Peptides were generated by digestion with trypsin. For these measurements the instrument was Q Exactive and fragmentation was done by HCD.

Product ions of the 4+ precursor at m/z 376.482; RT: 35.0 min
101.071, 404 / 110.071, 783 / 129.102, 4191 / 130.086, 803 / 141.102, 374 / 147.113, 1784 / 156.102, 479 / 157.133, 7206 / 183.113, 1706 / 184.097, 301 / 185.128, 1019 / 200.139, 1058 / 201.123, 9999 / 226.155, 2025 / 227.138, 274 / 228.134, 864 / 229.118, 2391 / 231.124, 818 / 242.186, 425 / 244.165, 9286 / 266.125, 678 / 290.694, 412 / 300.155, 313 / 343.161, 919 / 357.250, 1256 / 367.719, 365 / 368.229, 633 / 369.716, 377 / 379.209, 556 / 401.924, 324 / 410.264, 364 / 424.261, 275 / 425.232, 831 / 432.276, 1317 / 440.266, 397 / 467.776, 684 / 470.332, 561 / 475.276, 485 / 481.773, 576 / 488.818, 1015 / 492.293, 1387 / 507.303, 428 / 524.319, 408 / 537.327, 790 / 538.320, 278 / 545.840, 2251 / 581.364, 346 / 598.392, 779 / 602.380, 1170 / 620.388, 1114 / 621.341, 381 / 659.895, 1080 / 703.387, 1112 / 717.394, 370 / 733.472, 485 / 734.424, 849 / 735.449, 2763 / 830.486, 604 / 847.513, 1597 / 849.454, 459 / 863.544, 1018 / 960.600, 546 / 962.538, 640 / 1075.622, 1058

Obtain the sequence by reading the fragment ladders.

The precursor ion (m/z 376.482, charge 4+) has a neutral mass of 1501.899 Da.

Starting from water plus a proton (19.018), the y series reads from the C-terminus:
y1 147.113: +128.095 = K
y2 244.165: +97.052 = P
y3 357.250: +113.085 = L/I
y4 470.332: +113.082 = L/I
y5 598.392: +128.060 = Q
y6 735.449: +137.057 = H
y7 863.544: +128.095 = K
Delta mass, final y ion to intact peptide (MH+): 639.36 = an unread stretch

b series, reading in from the N-terminus, initial value a proton (1.007):
b2 185.128: +184.121 = possibly A + L/I
b3 300.155: +115.027 = D

The complement of y 863.544 lies 340.21 from b 300.155: an unread stretch

These singly charged ions give only part of the sequence: <184.121>D<340.21>KHQLLPK. Each L may be isoleucine.

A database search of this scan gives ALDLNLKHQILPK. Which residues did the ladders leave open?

- AL: calculated 184.121, observed 184.121
- LNL: calculated 340.211, observed 340.21
The whole peptide comes to 1501.898 Da, against 1501.899 measured.

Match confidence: 99%
Ion assignments:
147.113: y1
244.165: y2
357.250: y3
470.332: y4
598.392: y5
735.449: y6
368.229: y6²⁺
863.544: y7
432.276: y7²⁺
488.818: y8²⁺
545.840: y9²⁺
602.380: y10²⁺
401.924: y10³⁺
659.895: y11²⁺
440.266: y11³⁺
185.128: b2
300.155: b3
129.102: y1-H2O
130.086: y1-NH3
226.155: y2-H2O
227.138: y2-NH3
581.364: y5-NH3
537.327: y9-NH3²⁺
157.133: a2
200.139: internal LN-CO
201.123: internal LD-CO
228.134: internal LN
229.118: internal LD
242.186: internal LK
266.125: internal HQ
343.161: internal DLN
379.209: internal HQI
492.293: internal HQIL
507.303: internal LKHQ
101.071: imm Q
110.071: imm H